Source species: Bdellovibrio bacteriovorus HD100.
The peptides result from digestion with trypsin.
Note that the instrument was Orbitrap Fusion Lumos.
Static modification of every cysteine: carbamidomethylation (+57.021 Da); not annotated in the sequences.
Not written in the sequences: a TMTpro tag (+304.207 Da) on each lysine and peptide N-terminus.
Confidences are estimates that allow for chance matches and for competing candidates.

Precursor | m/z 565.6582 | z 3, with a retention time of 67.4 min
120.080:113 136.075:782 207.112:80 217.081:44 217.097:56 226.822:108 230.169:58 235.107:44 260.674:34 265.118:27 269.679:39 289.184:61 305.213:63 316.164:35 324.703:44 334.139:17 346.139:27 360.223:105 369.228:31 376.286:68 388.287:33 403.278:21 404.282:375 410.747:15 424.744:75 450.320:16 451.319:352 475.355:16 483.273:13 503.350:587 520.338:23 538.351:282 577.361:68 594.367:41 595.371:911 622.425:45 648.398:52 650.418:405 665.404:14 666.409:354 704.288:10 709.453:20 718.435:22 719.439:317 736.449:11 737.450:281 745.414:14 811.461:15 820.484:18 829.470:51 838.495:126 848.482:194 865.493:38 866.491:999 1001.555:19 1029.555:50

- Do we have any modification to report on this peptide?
  No, none to report.

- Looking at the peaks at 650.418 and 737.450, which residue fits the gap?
  The peaks are 87.032 apart, matching serine (S) with residue mass 87.032.

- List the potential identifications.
  VVFSEYAGSK - high, 99%

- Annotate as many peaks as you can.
  120.080: F immonium
136.075: Y immonium
207.112: int(FS-CO)
217.081: int(SE)
217.097: int(FS-H2O)
235.107: int(FS)
260.674: y2-H2O²⁺
269.679: y2²⁺
289.184: y3-H2O²⁺
305.213: cleaved tag
324.703: y4-H2O²⁺
376.286: a1
404.282: b1
451.319: y1
475.355: a2
503.350: b2
520.338: y2-H2O
538.351: y2
577.361: y3-H2O
595.371: y3
622.425: a3
648.398: y4-H2O
650.418: b3
666.409: y4
709.453: a4
719.439: b4-H2O
737.450: b4
811.461: y5-H2O
829.470: y5
838.495: a5
848.482: b5-H2O
866.491: b5
1001.555: a6
1029.555: b6

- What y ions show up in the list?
  y1, y2, y3, y4 and y5.

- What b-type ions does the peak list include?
  b1, b2, b3, b4, b5 and b6.

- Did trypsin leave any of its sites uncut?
  No missed sites.